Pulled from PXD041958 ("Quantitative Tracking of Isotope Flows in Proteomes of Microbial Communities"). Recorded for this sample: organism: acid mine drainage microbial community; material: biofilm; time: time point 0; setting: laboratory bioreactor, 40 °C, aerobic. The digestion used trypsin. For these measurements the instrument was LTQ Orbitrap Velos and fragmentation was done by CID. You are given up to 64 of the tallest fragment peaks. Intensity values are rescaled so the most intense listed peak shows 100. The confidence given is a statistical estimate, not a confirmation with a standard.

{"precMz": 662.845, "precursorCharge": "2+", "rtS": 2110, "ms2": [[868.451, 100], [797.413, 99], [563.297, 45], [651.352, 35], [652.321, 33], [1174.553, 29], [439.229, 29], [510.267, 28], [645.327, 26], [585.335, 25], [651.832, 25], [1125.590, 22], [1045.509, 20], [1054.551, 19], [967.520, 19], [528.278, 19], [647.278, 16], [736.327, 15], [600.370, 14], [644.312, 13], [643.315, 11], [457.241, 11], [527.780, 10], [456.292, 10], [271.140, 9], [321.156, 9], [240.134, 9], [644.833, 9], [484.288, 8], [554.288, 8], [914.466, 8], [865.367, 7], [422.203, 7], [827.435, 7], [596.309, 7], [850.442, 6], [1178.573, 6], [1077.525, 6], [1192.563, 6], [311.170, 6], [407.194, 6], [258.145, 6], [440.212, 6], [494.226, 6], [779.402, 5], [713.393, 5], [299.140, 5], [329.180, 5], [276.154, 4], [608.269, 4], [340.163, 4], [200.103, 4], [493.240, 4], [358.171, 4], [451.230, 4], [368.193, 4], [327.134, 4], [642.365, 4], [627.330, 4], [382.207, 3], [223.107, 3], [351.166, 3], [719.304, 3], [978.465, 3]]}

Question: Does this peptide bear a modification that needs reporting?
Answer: No.

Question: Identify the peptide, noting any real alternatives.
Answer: AQASVAPTDHSLK
Certainty: 99%
Other candidates: none close

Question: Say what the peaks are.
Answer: y8 868.45; y7 797.41; y11^2 563.30; b5-18 439.23; b6-18 510.27; y11 1125.59; y10 1054.55; y9 967.52; b6 528.28; b5 457.24; y10^2 527.78; b3 271.14; int. ASV-18 240.13; y4 484.29; y11-18^2 554.29; y8-18 850.44; b12 1178.57; int. ASV 258.15; b5-17 440.21; y7-18 779.40; int. ASVA 329.18; b4-18 340.16; b2 200.10; b4 358.17; y12^2 627.33; b10 978.47